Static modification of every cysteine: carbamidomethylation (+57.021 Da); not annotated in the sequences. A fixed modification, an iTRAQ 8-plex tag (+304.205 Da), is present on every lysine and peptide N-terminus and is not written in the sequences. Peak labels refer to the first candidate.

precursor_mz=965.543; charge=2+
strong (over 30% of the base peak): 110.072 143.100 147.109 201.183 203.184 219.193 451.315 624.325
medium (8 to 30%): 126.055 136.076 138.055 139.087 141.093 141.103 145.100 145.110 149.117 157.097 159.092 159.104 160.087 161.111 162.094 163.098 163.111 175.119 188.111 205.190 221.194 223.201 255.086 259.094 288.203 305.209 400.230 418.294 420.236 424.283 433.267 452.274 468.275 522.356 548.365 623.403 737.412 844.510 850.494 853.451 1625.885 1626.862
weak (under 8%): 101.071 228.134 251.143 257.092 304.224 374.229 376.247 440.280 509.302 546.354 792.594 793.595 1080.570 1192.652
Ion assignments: {"y(1) +K": 451.315, "y(2) +A": 522.356, "y(3) +T": 623.403, "y(5) +DD": 853.451, "y(7) +NI": 1080.570, "b(1) +F": 452.274, "b(2) +G": 509.302, "b(3) +D": 624.325, "b(4) +L": 737.412, "b(5) +L": 850.494, "b(8) +NID": 1192.652, "a(1)": 424.283, "tag ion": 305.209}
Candidate: FGDLLNIDDTAK
Assignment confidence: 0.99
Mods: only the fixed ones
Calculated monoisotopic mass: 1929.0669 Da
Matched intensity: 24%
Cleavages seen: 10 of 11
Source protein: Sorbin and SH3 domain-containing protein 1 (SORBS1, Q9BX66)
Organism: Homo sapiens
Neutral mass: 1929.071 Da
Order not fixed by the main ion series: N6-I7

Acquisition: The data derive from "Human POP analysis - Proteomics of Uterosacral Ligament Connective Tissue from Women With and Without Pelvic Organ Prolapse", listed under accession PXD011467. Source species: Homo sapiens. The proteins had been digested by trypsin. Recorded on Q Exactive.